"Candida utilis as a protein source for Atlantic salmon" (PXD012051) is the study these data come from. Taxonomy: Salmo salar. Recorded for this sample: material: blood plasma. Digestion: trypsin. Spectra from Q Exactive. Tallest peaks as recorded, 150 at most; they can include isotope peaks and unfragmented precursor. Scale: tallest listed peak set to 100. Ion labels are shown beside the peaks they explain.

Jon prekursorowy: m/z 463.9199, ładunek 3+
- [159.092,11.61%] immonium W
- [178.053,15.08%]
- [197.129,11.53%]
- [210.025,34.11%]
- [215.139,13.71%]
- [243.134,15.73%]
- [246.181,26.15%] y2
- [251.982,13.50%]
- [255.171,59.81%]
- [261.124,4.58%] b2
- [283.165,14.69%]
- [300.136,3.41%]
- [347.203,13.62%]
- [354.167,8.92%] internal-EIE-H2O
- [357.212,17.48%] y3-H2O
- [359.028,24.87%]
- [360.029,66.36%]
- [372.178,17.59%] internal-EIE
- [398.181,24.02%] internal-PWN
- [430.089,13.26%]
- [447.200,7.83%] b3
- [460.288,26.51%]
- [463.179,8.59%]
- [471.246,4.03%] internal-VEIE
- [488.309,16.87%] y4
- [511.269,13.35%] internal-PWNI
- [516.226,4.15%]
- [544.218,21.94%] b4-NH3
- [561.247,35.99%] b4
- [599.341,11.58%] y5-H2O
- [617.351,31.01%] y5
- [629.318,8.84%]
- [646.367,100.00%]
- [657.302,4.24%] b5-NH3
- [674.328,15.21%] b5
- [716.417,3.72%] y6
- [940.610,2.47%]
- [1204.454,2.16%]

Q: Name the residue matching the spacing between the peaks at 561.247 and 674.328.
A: With a residue mass of 113.084, leucine or isoleucine (L/I) matches the gap of 113.081.

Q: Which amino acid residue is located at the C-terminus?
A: K = lysine.

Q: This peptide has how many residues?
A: Peptide length = 11 residues.

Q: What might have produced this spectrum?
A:
1. YPWNIVEIEVK - confident

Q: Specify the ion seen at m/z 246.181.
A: The signal at m/z 246.181 is annotated y2: the last 2 residues (VK), charge 1+.

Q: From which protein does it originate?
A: Complement factor H (LOC106595673, A0ABM3CBC1), residues 795 to 805; it is shared, with other genes numbering 1.